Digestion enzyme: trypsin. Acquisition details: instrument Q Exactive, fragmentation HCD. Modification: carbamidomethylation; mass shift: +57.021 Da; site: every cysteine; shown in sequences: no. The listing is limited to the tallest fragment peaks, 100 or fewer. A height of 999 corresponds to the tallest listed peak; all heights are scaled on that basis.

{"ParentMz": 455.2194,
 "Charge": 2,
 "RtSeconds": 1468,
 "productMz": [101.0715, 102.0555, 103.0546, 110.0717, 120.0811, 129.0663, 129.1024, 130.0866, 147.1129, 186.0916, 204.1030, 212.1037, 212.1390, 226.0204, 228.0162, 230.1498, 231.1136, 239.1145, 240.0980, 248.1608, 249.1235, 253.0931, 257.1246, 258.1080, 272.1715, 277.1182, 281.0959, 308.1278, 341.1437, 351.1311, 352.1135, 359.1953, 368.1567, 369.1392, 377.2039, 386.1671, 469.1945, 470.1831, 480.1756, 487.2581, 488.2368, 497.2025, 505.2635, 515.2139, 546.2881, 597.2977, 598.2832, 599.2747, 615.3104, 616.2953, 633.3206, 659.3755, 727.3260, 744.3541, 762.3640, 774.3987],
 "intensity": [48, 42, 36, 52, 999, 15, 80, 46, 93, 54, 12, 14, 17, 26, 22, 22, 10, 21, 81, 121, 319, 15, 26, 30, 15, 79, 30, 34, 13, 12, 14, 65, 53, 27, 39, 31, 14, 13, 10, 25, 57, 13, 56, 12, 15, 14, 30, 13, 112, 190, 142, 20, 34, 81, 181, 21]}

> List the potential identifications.
FEQQETK
Certainty: 0.99
Lower-ranked matches: none in contention

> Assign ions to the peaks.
[(147.1129, "y1"), (248.1608, "y2"), (377.2039, "y3"), (505.2635, "y4"), (633.3206, "y5"), (762.3640, "y6"), (277.1182, "b2"), (129.1024, "y1-H2O"), (130.0866, "y1-NH3"), (230.1498, "y2-H2O"), (359.1953, "y3-H2O"), (488.2368, "y4-NH3"), (615.3104, "y5-H2O"), (616.2953, "y5-NH3"), (744.3541, "y6-H2O"), (249.1235, "a2"), (240.0980, "internal EQ-H2O"), (257.1246, "internal QQ"), (258.1080, "internal EQ"), (368.1567, "internal EQQ-H2O"), (386.1671, "internal EQQ"), (515.2139, "internal EQQE"), (101.0715, "imm. Q"), (102.0555, "imm. E"), (120.0811, "imm. F")]

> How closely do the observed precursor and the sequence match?
Error +0.3 ppm vs. calculated m/z 455.2193.

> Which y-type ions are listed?
y1, y2, y3, y4, y5 and y6.

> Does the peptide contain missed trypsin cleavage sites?
None were missed.

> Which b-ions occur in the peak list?
b2.